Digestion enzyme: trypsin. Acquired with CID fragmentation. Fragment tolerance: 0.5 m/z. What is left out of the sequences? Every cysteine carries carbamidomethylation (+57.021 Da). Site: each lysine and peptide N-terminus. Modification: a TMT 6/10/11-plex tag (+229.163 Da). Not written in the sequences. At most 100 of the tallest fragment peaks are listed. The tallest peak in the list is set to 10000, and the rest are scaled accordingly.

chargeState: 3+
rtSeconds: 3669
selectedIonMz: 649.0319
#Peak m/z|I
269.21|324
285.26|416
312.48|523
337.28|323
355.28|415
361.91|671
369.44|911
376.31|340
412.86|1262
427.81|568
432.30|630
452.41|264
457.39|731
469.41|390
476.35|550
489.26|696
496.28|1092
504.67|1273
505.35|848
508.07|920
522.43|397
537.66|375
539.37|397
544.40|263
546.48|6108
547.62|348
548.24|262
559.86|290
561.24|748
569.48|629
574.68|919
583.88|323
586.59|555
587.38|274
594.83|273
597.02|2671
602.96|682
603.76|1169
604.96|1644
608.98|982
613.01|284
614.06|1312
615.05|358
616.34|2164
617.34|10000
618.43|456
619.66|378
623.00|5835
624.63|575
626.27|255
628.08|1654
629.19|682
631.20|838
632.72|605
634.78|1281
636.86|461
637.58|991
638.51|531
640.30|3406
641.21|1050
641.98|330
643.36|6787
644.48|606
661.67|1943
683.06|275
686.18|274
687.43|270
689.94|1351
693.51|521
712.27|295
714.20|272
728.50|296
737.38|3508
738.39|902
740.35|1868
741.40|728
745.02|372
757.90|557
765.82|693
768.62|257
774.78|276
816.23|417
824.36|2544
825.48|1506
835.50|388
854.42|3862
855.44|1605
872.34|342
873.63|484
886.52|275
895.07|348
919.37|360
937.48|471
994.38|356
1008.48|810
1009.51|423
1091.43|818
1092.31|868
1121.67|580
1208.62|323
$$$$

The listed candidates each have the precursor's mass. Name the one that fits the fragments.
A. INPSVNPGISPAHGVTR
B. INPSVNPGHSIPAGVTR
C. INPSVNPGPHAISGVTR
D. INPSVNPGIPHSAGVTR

INPSVNPGISPAHGVTR, listed as A.

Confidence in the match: 99%
Fragment matches: y(6) = 640.30; y(7) = 737.38; y(8) = 824.36; y(8)^2 = 412.86; y(9) = 937.48; y(11) = 1091.43; y(11)^2 = 546.48; y(12)^2 = 603.76; b(5) = 740.35; b(6) = 854.42; b(8) = 1008.48; b(8)^2 = 504.67; b(9) = 1121.67; b(10) = 1208.62; b(10)^2 = 604.96; b(15)^2 = 835.50; parent-H2O^3 = 643.36; y(6) iso1 = 641.21; y(7) iso1 = 738.39; b(5) iso1 = 741.40; y(8) iso1 = 825.48; b(6) iso1 = 855.44; b(8) iso1 = 1009.51